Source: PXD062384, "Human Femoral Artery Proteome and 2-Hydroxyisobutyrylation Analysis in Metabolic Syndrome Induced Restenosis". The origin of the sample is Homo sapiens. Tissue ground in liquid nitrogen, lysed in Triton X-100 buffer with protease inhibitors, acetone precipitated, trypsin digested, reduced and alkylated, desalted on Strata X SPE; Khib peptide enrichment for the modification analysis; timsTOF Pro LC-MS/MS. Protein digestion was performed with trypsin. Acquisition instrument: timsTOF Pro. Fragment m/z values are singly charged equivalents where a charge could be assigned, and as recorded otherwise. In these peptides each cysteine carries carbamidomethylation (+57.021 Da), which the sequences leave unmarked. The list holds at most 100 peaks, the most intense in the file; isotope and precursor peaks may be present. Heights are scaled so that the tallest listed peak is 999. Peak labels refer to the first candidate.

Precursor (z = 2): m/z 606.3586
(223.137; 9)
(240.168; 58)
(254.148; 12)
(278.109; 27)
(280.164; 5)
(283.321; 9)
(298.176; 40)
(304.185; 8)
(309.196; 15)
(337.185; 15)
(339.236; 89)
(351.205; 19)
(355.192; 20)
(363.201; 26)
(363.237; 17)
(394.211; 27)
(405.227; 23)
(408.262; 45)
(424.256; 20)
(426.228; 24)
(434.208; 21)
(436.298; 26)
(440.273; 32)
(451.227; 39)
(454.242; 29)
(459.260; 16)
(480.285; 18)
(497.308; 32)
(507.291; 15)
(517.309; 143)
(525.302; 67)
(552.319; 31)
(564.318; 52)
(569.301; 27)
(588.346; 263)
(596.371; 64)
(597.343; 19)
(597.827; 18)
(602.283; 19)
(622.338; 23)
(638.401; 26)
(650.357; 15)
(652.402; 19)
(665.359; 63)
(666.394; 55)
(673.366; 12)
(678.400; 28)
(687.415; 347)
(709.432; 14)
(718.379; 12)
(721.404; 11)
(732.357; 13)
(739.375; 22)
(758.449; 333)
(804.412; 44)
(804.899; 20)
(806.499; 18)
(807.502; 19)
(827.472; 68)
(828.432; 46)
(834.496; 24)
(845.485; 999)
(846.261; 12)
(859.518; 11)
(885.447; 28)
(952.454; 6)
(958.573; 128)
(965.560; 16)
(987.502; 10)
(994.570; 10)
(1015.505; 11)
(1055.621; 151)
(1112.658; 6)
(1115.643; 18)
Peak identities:
845.485,y9
687.415,y7
758.449,y8
588.346,y6
1055.621,y11
517.309,y5
958.573,y10
827.472,y9-H2O
525.302,b6
298.176,int PIS
497.308,a6
507.291,b6-H2O
254.148,b3
280.164,int PIS-H2O
Best hit: VGPISAVAITAGR
Confidence: secure, 99%
Next best: n/a
Formula: C53H94N16O16 | Protein match: Tenascin-X (TNXB, P22105) | Position in protein: 1853-1865 | Protein's organism: Homo sapiens | Precursor neutral mass: 1210.703 Da